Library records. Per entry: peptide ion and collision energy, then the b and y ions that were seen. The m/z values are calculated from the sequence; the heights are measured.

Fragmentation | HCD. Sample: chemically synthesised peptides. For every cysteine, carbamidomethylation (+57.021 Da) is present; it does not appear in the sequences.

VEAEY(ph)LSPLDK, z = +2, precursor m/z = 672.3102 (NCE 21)
(147.113,30) = y1+
(229.118,569) = b2+
(262.140,50) = y2+
(300.155,180) = b3+
(375.224,20) = y3+
(429.198,90) = b4+
(472.277,300) = y4+
(522.736,50) = y8++
(558.255,999) = y9++
(559.309,220) = y5+
(622.776,150) = y10++
(785.312,110) = b6+
(872.344,120) = b7+
(915.422,170) = y7+
(1044.465,200) = y8+
(1082.481,30) = b9+
(1115.502,619) = y9+
(1197.508,30) = b10+
(1244.545,20) = y10+

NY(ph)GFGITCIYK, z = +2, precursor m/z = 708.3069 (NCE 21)
(147.113,170) = y1+
(310.176,170) = y2+
(358.080,849) = b2+
(415.101,280) = b3+
(423.260,50) = y3+
(562.170,519) = b4+
(583.291,160) = y4+
(619.191,60) = b5+
(651.285,200) = y10++
(684.339,769) = y5+
(732.275,300) = b6+
(797.423,90) = y6+
(833.323,80) = b7+
(854.444,889) = y7+
(1001.512,260) = y8+
(1058.534,999) = y9+
(1106.438,100) = b9+
(1269.501,80) = b10+
(1301.564,30) = y10+

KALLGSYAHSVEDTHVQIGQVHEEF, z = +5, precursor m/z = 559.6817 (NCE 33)
(166.086,999) = y1+
(200.139,111) = b2+
(313.223,370) = b3+
(426.307,148) = b4+
(471.264,111) = b9++
(479.735,19) = y8++
(483.329,92) = b5+
(514.780,92) = b10++
(537.271,222) = b15+++
(564.314,55) = b11++
(570.293,92) = b16+++
(612.979,425) = b17+++
(628.835,19) = b12++
(650.674,74) = b18+++
(660.299,74) = y5+
(669.681,55) = b19+++
(686.349,185) = b13++
(712.352,92) = y12++
(736.873,74) = b14++
(771.357,37) = y20+++
(790.365,37) = y21+++
(804.461,74) = b8+
(805.402,92) = b15++
(845.379,74) = y7+
(854.936,74) = b16++
(1068.048,19) = b20++

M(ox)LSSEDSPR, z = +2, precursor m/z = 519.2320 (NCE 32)
(175.119,50) = y1+
(261.127,290) = b2+
(272.172,100) = y2+
(348.159,50) = b3+
(359.204,290) = y3+
(474.231,180) = y4+
(603.273,120) = y5+
(690.305,310) = y6+
(777.337,999) = y7+
(890.421,130) = y8+

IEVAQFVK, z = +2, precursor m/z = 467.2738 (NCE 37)
(147.113,440) = y1+
(243.134,909) = b2+
(246.181,380) = y2+
(342.202,20) = b3+
(346.211,20) = y6++
(393.250,659) = y3+
(521.308,210) = y4+
(592.345,749) = y5+
(691.414,999) = y6+
(820.456,490) = y7+

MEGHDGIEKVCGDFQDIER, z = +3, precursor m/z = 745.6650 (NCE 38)
(175.119,529) = y1+
(261.090,120) = b2+
(304.162,110) = y2+
(318.112,30) = b3+
(417.246,649) = y3+
(455.171,120) = b4+
(499.224,30) = b9++
(532.273,230) = y4+
(548.758,20) = b10++
(570.198,160) = b5+
(627.219,190) = b6+
(660.331,180) = y5+
(683.825,70) = y11++
(714.798,20) = b13++
(740.303,290) = b7+
(748.346,20) = y12++
(807.400,759) = y6+
(833.399,50) = y14++
(869.346,250) = b8+
(890.912,30) = y15++
(922.427,190) = y7+
(959.442,30) = y16++
(979.448,719) = y8+
(997.441,60) = b9+
(1139.479,999) = y9+
(1238.547,340) = y10+
(1366.642,100) = y11+

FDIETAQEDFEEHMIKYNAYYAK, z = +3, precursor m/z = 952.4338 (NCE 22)
(263.103,333) = b2+
(376.187,333) = b3+
(505.229,333) = b4+
(961.443,333) = y15++
(1025.964,333) = y16++
(1089.994,666) = y17++
(1125.512,833) = y18++
(1176.036,999) = y19++
(1240.557,666) = y20++
(1297.099,166) = y21++